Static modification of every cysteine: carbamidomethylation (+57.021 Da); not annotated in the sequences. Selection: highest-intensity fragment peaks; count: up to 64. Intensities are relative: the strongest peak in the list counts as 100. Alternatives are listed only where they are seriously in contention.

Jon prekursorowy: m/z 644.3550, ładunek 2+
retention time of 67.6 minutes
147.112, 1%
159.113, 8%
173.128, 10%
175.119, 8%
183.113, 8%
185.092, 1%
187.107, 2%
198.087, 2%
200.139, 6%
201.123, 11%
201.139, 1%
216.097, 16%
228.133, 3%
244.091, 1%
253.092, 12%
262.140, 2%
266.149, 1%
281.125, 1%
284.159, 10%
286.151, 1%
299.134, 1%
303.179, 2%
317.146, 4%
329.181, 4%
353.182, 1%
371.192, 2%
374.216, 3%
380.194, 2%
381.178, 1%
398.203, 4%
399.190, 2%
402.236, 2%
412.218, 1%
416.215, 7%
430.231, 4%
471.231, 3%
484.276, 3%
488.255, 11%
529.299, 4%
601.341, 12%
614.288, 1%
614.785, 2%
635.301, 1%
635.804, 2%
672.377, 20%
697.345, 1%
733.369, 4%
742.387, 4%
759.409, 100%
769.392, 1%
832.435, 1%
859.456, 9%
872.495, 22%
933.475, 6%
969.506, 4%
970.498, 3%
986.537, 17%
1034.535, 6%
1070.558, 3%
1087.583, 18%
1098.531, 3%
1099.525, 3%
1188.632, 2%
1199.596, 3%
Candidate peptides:
1. VTTNISALNAQR - 50%
2. VTTNISAINAQR - 50%
Precursor neutral mass: 1286.695 Da
Annotation (top candidate): 173.13 = a2, 175.12 = y1, 183.11 = b2-H2O, 198.09 = int(TN-H2O), 200.14 = int(NI-CO), 201.12 = b2, 216.10 = int(TN), 228.13 = int(NI), 284.16 = b3-H2O, 286.15 = y2-NH3, 299.13 = int(TTN-H2O), 303.18 = y2, 317.15 = int(TTN), 329.18 = int(TNI), 374.22 = y3, 398.20 = b4-H2O, 399.19 = b4-NH3, 416.22 = b4, 430.23 = int(TTNI), 471.23 = y4-NH3, 488.26 = y4, 529.30 = b5, 601.34 = y5, 672.38 = y6, 742.39 = y7-NH3, 759.41 = y7, 872.50 = y8, 969.51 = y9-NH3, 986.54 = y9, 1070.56 = y10-NH3, 1087.58 = y10, 1188.63 = y11

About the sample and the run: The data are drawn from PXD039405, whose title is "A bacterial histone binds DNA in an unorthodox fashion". Sample conditions: organism: Bdellovibrio bacteriovorus; material: cells; extract: whole cell extract; method: Q Exactive, HCD, 120 min gradient. Digestion of the proteins employed trypsin. Fragmentation used: HCD.